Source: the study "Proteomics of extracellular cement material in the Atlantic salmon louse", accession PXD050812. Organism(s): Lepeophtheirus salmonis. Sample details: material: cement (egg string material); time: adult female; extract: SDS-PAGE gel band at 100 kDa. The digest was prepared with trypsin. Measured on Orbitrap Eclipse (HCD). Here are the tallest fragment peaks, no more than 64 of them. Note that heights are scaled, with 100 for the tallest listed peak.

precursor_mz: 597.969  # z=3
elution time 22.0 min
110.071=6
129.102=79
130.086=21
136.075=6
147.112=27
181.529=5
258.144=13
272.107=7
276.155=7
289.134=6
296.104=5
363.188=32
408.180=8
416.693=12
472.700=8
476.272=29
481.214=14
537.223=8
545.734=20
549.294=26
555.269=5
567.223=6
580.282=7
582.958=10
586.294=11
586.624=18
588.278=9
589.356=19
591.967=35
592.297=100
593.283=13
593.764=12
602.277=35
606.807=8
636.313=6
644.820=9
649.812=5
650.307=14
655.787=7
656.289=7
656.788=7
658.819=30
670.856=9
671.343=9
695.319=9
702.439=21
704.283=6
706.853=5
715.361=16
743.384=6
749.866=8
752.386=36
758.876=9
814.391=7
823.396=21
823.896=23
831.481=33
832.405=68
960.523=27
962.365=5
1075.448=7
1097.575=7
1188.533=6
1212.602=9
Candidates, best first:
1. KC(cam)YKDHEELILSEK (confident)
Modifications: carbamidomethylation on C2 | Elemental formula: C78H126N20O26S | Monoisotopic mass: 1790.8873 Da | Bond coverage: 13 of 13 | Neutral mass: 1790.885 Da
Ion assignments:
110.071=6 [immonium H]
129.102=79 [y1-H2O]
130.086=21 [y1-NH3]
136.075=6 [immonium Y]
147.112=27 [y1]
181.529=5 [none]
258.144=13 [y2-H2O]
272.107=7 [b2-NH3]
276.155=7 [y2]
289.134=6 [b2]
296.104=5 [none]
363.188=32 [y3]
408.180=8 [b6-NH3++]
416.693=12 [b6++]
472.700=8 [b7-NH3++]
476.272=29 [y4]
481.214=14 [b7++]
537.223=8 [b8-NH3++]
545.734=20 [b8++]
549.294=26 [y9++]
555.269=5 [y13+++]
567.223=6 [internal C(cam)YKD]
580.282=7 [none]
582.958=10 [none]
586.294=11 [none]
586.624=18 [none]
588.278=9 [none]
589.356=19 [y5]
591.967=35 [precursor-H2O+++]
592.297=100 [precursor-NH3+++]
593.283=13 [none]
593.764=12 [b9-NH3++]
602.277=35 [b9++]
606.807=8 [y10++]
636.313=6 [none]
644.820=9 [none]
649.812=5 [b10-H2O++]
650.307=14 [b10-NH3++]
655.787=7 [none]
656.289=7 [none]
656.788=7 [none]
658.819=30 [b10++]
670.856=9 [y11++]
671.343=9 [none]
695.319=9 [b5]
702.439=21 [y6]
704.283=6 [none]
706.853=5 [b11-NH3++]
715.361=16 [b11++]
743.384=6 [y12-H2O++]
749.866=8 [b12-H2O++]
752.386=36 [y12++]
758.876=9 [b12++]
814.391=7 [b13-H2O++]
823.396=21 [b13++]
823.896=23 [y13-NH3++]
831.481=33 [y7]
832.405=68 [y13++]
960.523=27 [y8]
962.365=5 [none]
1075.448=7 [none]
1097.575=7 [y9]
1188.533=6 [none]
1212.602=9 [y10]